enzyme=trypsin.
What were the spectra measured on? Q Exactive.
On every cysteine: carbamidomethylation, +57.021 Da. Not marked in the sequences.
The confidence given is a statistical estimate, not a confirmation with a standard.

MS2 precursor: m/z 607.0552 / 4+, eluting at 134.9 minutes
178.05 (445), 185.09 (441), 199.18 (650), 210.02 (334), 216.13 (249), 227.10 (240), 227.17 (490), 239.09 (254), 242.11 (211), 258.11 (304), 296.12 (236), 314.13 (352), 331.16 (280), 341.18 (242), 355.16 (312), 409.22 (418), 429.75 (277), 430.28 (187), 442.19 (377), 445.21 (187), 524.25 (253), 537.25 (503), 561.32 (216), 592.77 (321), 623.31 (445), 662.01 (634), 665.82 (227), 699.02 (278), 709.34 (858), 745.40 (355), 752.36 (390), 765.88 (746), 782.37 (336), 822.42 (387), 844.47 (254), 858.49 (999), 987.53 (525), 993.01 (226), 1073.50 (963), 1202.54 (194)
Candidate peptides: {"SPEQPGSVILSKEPSHEVDFSR": 0.99}
Molecular formula: C105H165N29O37; Explained intensity: 70%; Cleavages seen: 14 of 21; Neutral mass: 2424.192 Da; Termini: one end was not made by the enzyme; Order taken from the database: S1-P2, P5-V8, P14-S15, F20-R22
Matched peaks: b(2) = 185.09; internal-IL-CO = 199.18; internal-SK = 216.13; internal-PE = 227.10; internal-IL = 227.17; internal-PGS = 242.11; internal-EQ = 258.11; b(3)-H2O = 296.12; b(3) = 314.13; internal-PGSV = 341.18; internal-PEQ = 355.16; y(3) = 409.22; b(4) = 442.19; y(7)++ = 445.21; y(4) = 524.25; y(9)++ = 537.25; y(10)-H2O++ = 592.77; y(5) = 623.31; y(18)+++ = 662.01; y(11)++ = 665.82; y(12)++ = 709.34; y(6) = 752.36; y(13)++ = 765.88; b(8) = 782.37; y(14)++ = 822.42; y(9) = 1073.50; y(10) = 1202.54